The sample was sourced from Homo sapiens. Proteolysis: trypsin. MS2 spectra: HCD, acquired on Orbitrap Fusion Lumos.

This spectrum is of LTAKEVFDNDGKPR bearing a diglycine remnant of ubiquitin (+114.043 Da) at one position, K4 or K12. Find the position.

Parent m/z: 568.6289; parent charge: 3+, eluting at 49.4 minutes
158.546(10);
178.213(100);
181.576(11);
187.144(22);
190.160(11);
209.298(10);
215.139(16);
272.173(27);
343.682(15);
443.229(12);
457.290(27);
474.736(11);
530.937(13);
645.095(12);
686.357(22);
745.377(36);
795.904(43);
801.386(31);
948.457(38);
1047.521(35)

The modification must be on K4, not on K12, to fit y7 at 801.386, y8 at 948.457 and y9 at 1047.521. Assigned site K4: LTAK(gg)EVFDNDGKPR.

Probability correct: 0.99
Assignments: {"a2": 187.14, "b2": 215.14, "y2": 272.17, "y6 2+": 343.68, "internal AK(gg)E": 443.23, "y4": 457.29, "y8 2+": 474.74, "y13 3+": 530.94, "y6": 686.36, "y12 2+": 745.38, "y13 2+": 795.90, "y7": 801.39, "y8": 948.46, "y9": 1047.52}